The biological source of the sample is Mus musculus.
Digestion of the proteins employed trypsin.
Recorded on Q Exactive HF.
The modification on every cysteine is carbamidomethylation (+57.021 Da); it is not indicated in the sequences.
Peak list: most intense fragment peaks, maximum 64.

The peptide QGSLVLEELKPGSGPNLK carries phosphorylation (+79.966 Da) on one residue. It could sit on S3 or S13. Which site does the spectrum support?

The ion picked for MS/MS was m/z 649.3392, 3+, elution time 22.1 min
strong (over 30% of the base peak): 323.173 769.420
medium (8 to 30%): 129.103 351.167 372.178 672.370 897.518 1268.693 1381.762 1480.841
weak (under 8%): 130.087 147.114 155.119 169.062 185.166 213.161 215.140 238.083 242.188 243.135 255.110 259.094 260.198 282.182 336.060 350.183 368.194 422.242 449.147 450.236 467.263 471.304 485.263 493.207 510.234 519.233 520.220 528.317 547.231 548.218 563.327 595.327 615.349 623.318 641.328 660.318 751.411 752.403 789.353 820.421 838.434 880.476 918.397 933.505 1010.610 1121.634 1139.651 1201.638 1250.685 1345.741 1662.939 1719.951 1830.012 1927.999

S3 is the site: QGS(ph)LVLEELKPGSGPNLK. The ion evidence from y8 at 769.420, y9 at 897.518 and y13 at 1381.762 matches a modified S3 and not a modification on S13.

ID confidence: 99%
Fragment matches: 129.103 y1-H2O, 130.087 y1-NH3, 147.114 y1, 169.062 b2-NH3, 185.166 internal-LV-CO, 213.161 internal-LV, 215.140 internal-LE-CO, 242.188 y2-H2O, 243.135 internal-LE, 255.110 b3-H3PO4, 259.094 internal-EE, 260.198 y2, 336.060 b3-NH3, 368.194 b4-H3PO4, 372.178 internal-LEE, 449.147 b4-NH3, 467.263 b5-H3PO4, 485.263 internal-LEEL, 510.234 internal-PGSGPN, 528.317 y5, 547.231 b5-H2O, 548.218 b5-NH3, 615.349 y6, 660.318 b6-H2O, 672.370 y7, 751.411 y8-H2O, 752.403 y8-NH3, 769.420 y8, 789.353 b7-H2O, 838.434 b8-H3PO4, 897.518 y9, 918.397 b8-H2O, 1010.610 y10, 1121.634 y11-H2O, 1139.651 y11, 1250.685 y12-H2O, 1268.693 y12, 1381.762 y13, 1480.841 y14, 1662.939 y16-H3PO4, 1719.951 y17-H3PO4